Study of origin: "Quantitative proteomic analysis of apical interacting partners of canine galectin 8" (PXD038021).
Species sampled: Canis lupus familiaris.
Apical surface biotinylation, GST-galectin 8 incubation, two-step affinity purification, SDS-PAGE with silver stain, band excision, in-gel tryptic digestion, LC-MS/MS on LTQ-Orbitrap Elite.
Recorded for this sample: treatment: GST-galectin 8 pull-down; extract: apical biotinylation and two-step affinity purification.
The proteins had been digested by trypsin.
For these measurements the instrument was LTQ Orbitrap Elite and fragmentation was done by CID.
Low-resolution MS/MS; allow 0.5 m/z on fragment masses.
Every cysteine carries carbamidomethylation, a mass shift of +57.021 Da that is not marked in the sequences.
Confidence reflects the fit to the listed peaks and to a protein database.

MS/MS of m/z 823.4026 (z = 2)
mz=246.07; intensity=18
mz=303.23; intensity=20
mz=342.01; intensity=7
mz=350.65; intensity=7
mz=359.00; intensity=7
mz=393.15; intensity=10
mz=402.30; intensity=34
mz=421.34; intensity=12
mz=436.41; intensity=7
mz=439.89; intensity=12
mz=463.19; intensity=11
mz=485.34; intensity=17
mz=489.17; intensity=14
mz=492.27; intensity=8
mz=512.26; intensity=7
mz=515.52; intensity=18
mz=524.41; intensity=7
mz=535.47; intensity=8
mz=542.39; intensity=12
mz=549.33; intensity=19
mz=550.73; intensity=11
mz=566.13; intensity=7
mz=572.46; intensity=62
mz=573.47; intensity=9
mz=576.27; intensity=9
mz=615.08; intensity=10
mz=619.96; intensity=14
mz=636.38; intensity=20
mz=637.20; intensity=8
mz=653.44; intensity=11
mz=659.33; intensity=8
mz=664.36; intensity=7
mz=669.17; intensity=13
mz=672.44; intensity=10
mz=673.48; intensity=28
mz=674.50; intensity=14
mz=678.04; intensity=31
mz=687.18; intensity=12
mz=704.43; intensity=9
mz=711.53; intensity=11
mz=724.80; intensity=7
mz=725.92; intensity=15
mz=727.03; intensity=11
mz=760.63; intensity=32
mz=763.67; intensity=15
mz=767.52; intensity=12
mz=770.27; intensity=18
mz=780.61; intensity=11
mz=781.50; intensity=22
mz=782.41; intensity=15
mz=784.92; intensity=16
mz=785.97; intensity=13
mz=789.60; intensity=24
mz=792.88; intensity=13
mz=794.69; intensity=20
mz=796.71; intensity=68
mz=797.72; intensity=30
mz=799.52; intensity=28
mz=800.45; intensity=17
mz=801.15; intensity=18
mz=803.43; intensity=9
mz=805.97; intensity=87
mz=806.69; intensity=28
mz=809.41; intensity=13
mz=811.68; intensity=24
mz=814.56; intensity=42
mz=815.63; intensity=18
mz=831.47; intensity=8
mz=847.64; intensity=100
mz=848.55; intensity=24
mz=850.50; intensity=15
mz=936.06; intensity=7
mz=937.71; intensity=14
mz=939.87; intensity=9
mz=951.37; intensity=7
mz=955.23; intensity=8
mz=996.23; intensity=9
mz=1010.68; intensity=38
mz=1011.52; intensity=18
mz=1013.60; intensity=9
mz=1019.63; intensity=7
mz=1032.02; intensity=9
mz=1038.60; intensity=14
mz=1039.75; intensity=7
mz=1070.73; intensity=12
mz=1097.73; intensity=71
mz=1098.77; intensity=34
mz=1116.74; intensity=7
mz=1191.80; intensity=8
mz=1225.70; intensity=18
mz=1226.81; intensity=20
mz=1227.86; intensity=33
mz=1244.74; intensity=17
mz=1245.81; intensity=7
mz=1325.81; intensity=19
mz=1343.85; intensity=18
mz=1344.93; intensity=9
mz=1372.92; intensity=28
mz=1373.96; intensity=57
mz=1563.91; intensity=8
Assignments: 303.23 is y2 | 402.30 is y3 | 515.52 is y4 | 572.46 is y5 | 673.48 is y6 | 760.63 is y7 | 847.64 is y8 | 1010.68 is y9 | 1097.73 is y10 | 1225.70 is y11 | 1372.92 is y12 | 687.18 is y12(2+) | 421.34 is b3 | 549.33 is b4 | 636.38 is b5 | 799.52 is b6 | 1244.74 is b11 | 1343.85 is b12 | 678.04 is y12-18(2+) | 781.50 is b6-18 | 1325.81 is b12-18 | 814.56 is p-18(2+) | 573.47 is y5 13C | 637.20 is b5 13C | 674.50 is y6 13C | 800.45 is b6 13C | 848.55 is y8 13C | 1011.52 is y9 13C | 1098.77 is y10 13C | 1245.81 is b11 13C | 1344.93 is b12 13C
Putative peptide: CIFQSYSSTGLVQR (very high)
PTMs: only the fixed ones | Precursor error: -1.4 ppm | Cleavages seen: 11 of 13 | Protein match: Choline transporter-like protein (SLC44A4, A0A8I3NPI6) | Organism: Canis lupus | Precursor neutral mass: 1644.791 Da | Order taken from the database: C1-I2, Q13-R14